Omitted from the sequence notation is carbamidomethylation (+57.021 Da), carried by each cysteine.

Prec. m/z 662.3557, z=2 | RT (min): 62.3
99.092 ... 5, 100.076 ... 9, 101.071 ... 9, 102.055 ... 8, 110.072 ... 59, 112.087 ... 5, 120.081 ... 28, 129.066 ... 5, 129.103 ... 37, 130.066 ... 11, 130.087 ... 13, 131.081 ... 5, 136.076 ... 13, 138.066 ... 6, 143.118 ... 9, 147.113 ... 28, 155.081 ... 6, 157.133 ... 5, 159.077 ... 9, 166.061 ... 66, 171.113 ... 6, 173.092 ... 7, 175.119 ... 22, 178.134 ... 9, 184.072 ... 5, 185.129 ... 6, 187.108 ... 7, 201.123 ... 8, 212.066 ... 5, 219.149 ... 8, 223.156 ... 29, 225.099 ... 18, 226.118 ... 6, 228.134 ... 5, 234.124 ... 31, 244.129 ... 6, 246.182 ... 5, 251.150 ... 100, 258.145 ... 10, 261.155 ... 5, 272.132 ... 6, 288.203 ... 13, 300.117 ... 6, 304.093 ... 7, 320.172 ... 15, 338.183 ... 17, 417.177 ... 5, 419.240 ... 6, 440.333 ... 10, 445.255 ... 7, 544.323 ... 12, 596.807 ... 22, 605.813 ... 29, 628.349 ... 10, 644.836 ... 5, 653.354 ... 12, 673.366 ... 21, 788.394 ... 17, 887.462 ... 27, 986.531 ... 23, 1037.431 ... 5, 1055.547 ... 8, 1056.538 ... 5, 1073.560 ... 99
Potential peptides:
1) IHSVVDEVGVNR (confidence 99%)
PTMs: none
Monoisotopic mass: 1322.6943 Da
Bonds covered: 9 of 11
Protein: Putative endoplasmic reticulum metallopeptidase 1-A (B0495.7, Q09216)
Observed mass: 1322.697 Da
Marked peaks: {"b2": 251.150, "y10": 1073.560, "Imm-H": 110.072, "y11++": 605.813, "a2": 223.156, "y8": 887.462, "y9": 986.531, "y11-H2O++": 596.807, "y1": 175.119, "y6": 673.366, "int(HS)": 225.099, "b3": 338.183, "y7": 788.394, "b3-H2O": 320.172, "y5": 544.323, "precursor-H2O++": 653.354, "y10-H2O": 1055.547, "Imm-E": 102.055, "int(SV)": 187.108, "y4": 445.255, "b4-H2O": 419.240, "Imm-R-NH3": 112.087, "y10-NH3": 1056.538}

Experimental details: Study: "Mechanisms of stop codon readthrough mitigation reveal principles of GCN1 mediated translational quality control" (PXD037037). The study's record names Caenorhabditis elegans and Homo sapiens. The proteins underwent trypsin digestion. Fragment spectra were generated by HCD and measured on Q Exactive HF.